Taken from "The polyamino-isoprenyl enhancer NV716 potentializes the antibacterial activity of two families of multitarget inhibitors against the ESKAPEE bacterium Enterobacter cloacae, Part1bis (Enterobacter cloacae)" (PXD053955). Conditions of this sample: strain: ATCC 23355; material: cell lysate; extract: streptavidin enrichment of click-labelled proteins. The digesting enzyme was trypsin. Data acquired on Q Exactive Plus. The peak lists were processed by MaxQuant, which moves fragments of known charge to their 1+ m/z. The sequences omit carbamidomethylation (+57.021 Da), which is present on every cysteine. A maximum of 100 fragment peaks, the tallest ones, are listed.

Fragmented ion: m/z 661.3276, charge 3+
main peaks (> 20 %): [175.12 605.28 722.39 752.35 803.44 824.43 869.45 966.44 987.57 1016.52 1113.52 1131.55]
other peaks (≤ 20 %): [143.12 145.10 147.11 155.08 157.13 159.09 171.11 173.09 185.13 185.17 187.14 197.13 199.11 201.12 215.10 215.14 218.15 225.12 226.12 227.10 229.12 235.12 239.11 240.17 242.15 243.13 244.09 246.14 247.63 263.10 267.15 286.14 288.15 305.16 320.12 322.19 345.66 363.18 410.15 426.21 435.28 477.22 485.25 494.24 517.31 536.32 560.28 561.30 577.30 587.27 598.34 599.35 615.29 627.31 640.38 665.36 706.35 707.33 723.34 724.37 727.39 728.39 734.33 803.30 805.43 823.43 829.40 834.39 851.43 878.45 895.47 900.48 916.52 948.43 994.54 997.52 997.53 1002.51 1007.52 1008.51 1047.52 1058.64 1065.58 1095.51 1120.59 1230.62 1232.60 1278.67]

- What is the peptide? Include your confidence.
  {"HPAGNQFVDFFGETLFR": 0.90}

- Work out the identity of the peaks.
  y1 at 175.12; int TL-CO at 187.14; int TL-H2O at 197.13; int VD at 215.10; int TL at 215.14; int PAG at 226.12; b2 at 235.12; b5^2 at 239.11; int DF at 263.10; b3-H2O at 288.15; y2-NH3 at 305.16; y2 at 322.19; b4 at 363.18; b8^2 at 426.21; y3 at 435.28; b5 at 477.22; y4 at 536.32; b6-H2O at 587.27; b6 at 605.28; int PAGNQF at 615.29; y5 at 665.36; y6 at 722.39; b7-H2O at 734.33; b7 at 752.35; b8-NH3 at 834.39; y7 at 869.45; b9-H2O at 948.43; b9 at 966.44; y8 at 1016.52; b10-H2O at 1095.51; b10 at 1113.52; y9 at 1131.55; y10 at 1230.62

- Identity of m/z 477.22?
  Ion: b5. m/z: 477.22. Corresponds to the first 5 residues (HPAGN), charge 1+.

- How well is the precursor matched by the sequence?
  Against the calculated m/z of 661.3234, the error is +6.4 ppm.

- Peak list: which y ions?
  y1, y2, y3, y4, y5, y6, y7, y8, y9 and y10.